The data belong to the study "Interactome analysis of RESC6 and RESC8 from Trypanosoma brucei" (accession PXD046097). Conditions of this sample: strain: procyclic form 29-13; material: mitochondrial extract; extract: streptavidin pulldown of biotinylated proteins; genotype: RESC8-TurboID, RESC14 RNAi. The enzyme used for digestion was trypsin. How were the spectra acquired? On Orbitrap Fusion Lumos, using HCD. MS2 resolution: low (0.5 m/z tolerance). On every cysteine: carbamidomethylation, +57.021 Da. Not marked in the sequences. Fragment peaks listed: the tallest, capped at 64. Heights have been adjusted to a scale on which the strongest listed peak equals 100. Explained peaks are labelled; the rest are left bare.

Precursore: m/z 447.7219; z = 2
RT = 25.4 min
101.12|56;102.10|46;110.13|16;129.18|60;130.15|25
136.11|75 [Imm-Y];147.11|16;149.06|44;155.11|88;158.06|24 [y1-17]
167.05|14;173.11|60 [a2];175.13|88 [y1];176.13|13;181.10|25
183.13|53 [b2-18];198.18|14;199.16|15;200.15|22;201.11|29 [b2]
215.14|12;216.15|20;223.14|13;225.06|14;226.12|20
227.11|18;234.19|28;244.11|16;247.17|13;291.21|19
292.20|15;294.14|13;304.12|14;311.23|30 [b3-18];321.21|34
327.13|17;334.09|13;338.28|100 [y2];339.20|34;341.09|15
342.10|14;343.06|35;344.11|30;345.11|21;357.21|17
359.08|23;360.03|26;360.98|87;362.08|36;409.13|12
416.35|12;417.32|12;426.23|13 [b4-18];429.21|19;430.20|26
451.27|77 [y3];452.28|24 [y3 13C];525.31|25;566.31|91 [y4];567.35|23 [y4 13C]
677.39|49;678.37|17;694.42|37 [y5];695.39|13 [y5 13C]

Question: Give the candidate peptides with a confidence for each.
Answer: EAQDLYR (99%)